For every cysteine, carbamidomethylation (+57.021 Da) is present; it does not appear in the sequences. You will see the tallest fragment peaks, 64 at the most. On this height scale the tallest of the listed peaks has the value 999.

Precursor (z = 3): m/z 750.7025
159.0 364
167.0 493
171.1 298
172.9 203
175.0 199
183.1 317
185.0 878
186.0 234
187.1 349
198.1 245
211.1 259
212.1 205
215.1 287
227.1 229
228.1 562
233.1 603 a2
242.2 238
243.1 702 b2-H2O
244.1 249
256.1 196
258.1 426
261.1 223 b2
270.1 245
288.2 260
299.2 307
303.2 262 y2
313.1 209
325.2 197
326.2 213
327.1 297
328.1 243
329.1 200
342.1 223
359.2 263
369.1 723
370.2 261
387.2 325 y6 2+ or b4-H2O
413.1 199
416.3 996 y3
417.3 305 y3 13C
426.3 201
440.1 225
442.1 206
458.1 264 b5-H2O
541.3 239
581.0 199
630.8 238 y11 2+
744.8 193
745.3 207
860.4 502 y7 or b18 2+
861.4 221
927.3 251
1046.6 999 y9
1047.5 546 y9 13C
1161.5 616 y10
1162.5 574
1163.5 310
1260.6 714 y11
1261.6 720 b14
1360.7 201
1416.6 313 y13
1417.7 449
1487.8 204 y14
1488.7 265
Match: EMGSATSVAGVVN(+0.98)GESLEDIRK (confidence 0.80)
Neutral mass: 2249.086 Da

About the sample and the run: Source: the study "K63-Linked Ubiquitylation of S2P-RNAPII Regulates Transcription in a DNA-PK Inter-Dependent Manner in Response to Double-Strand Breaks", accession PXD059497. Sample origin: Homo sapiens. Conditions of this sample: strain: U2OS; material: cell lysate immunoprecipitate; treatment: untreated control; antibody: control IgG; extract: immunoprecipitation, on-bead digestion. The protease here was trypsin. Tandem mass spectra were obtained on Orbitrap Fusion Lumos by means of HCD fragmentation. Fragment m/z values are accurate only to about 0.5.